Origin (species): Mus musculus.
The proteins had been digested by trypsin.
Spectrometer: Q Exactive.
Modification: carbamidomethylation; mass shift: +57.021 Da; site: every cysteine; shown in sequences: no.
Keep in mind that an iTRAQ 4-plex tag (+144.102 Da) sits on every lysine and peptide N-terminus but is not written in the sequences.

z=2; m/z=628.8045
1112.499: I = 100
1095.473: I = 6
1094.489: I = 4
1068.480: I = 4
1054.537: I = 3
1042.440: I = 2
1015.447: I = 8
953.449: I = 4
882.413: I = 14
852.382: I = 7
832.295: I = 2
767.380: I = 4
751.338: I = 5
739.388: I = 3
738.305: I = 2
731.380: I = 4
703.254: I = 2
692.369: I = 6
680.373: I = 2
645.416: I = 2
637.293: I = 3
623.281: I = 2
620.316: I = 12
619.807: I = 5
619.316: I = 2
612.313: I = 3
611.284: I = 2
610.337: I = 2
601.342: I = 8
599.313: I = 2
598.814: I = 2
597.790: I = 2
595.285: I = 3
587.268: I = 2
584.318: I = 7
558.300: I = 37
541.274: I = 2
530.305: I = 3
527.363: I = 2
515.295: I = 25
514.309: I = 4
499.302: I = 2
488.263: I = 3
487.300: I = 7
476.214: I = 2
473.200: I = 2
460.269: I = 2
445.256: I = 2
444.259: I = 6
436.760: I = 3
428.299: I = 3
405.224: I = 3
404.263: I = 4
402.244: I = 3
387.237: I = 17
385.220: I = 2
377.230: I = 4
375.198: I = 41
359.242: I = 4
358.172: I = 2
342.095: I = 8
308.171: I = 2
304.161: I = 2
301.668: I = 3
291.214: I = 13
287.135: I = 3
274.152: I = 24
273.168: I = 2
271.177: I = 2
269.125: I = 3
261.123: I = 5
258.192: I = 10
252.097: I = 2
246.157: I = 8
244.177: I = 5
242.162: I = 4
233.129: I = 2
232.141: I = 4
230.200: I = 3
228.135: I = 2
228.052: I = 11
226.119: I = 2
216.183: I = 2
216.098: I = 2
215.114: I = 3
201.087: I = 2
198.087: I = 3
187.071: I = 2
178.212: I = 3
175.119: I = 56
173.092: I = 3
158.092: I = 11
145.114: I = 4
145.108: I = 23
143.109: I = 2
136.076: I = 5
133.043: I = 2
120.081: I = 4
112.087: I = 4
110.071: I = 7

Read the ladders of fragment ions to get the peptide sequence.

The neutral mass of the precursor (m/z 628.8045, 2+) is 1255.594 Da.

y series | from C-terminus | start H2O + H+ (19.018):
y1 175.119: +156.101 = R
y2 304.161: +129.042 = E
y3 375.198: +71.037 = A
y5 637.293: +262.095 = possibly D + F, or M + M
y6 751.338: +114.045 = N
y7 852.382: +101.044 = T
y8 1015.447: +163.065 = Y
Beyond the last y ion, up to the whole peptide (MH+): 241.15 = P with the terminal +144.10

We read the b series from the N-terminus, starting from a proton (1.007):
b1 242.162: +241.155 = P with the terminal +144.10
b2 405.224: +163.062 = Y
b4 620.316: +215.092 = possibly N + T, or Q + S
b5 767.380: +147.064 = F
b6 882.413: +115.033 = D
b7 953.449: +71.036 = A
Final b -> MH+ less water: 285.14 = possibly E + R, or V + W

Result: PYTNFDAER, 1255.596 Da (calculated).

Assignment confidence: near certain, 99%
Ion assignments:
m/z 175.119: y1+
m/z 304.161: y2+
m/z 375.198: y3+
m/z 637.293: y5+
m/z 751.338: y6+
m/z 852.382: y7+
m/z 1015.447: y8+
m/z 242.162: b1+
m/z 405.224: b2+
m/z 620.316: b4+
m/z 767.380: b5+
m/z 882.413: b6+
m/z 953.449: b7+
m/z 158.092: y1-NH3+
m/z 287.135: y2-NH3+
m/z 358.172: y3-NH3+
m/z 473.200: y4-NH3+
m/z 488.263: b3-H2O+
m/z 377.230: a2+
m/z 739.388: a5+
m/z 112.087: immonium R-NH3
m/z 120.081: immonium F
m/z 136.076: immonium Y
m/z 145.108: whole tag